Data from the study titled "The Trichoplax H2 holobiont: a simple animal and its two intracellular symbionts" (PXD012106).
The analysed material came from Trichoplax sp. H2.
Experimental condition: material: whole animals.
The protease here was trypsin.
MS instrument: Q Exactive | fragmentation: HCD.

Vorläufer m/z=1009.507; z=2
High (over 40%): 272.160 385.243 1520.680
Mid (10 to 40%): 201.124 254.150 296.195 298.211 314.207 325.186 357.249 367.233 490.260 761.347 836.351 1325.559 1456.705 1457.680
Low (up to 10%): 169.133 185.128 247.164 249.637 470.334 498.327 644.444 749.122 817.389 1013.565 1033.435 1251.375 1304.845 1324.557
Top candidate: ISLALPVGAVM[Oxidation]NC[Carbamidomethyl]ADNTGAK (0.90)
Monoisotopic mass: 2016.9972 Da | Backbone bonds with an ion: 7 of 19 | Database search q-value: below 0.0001 | Source protein: Large ribosomal subunit protein uL14 (TRIADDRAFT_21629, B3RPL6) | Order not fixed by the main ion series: I1-S2, P6-V7, G8-N12, C13-D15, N16-K20
Annotated peaks:
ion	m/z
LA internal	185.128
b2	201.124
PVG internal	254.150
SLA internal	272.160
b3-H2O	296.195
LAL internal	298.211
b3	314.207
PVGA internal	325.186
a4	357.249
b4-H2O	367.233
b4	385.243
a5	470.334
y5	490.260
b5	498.327
y16++	817.389
y8	836.351
y10-CH4SO	1033.435
y13	1324.557
y13 isotope	1325.559
y15	1520.680